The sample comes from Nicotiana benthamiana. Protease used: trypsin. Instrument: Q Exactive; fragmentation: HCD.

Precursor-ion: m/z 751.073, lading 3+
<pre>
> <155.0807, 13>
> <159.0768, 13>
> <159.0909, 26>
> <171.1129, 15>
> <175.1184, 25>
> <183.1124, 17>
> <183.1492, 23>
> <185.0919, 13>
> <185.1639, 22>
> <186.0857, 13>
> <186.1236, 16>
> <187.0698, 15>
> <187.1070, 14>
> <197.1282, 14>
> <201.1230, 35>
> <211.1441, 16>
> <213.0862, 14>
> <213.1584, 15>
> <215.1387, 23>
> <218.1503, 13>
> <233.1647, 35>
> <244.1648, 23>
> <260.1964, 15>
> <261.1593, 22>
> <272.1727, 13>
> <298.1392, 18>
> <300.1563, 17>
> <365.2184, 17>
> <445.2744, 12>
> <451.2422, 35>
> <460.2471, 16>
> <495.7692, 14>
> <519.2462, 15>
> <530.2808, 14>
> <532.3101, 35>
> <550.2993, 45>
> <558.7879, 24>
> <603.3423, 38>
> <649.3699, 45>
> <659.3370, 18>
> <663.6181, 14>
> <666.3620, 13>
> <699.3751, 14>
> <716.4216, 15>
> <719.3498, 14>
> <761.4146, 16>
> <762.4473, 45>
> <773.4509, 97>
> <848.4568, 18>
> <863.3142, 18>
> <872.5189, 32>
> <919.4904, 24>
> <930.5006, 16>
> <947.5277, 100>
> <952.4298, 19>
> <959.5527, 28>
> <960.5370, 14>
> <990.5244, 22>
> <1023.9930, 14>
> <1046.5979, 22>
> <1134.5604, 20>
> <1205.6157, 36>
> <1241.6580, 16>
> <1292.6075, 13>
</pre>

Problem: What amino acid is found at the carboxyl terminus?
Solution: Lysine, i.e. K.

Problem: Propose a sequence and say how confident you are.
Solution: KGETVFVSAASGAVGQLVGQFAK (confident, 99%)

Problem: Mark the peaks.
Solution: 159.0768 is SA internal | 171.1129 is AV internal | 183.1124 is y3++ | 185.1639 is LV-CO internal | 186.0857 is GQ internal | 186.1236 is b2 | 187.0698 is GE internal | 187.1070 is VS internal | 201.1230 is y2-NH3 | 213.1584 is LV internal | 218.1503 is y2 | 298.1392 is b3-NH3 | 365.2184 is y3 | 451.2422 is b9-H2O++ | 460.2471 is b9++ | 495.7692 is b10++ | 530.2808 is b11-H2O++ | 550.2993 is y5 | 558.7879 is b12-H2O++ | 649.3699 is y6 | 761.4146 is b7 | 762.4473 is y7 | 848.4568 is b8 | 919.4904 is b9 | 930.5006 is y9-NH3 | 947.5277 is y9 | 990.5244 is b10 | 1046.5979 is y10 | 1134.5604 is b12 | 1205.6157 is b13

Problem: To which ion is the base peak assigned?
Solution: The identity of the m/z 947.5277 peak is y9: the last 9 residues (GQLVGQFAK), charge 1+.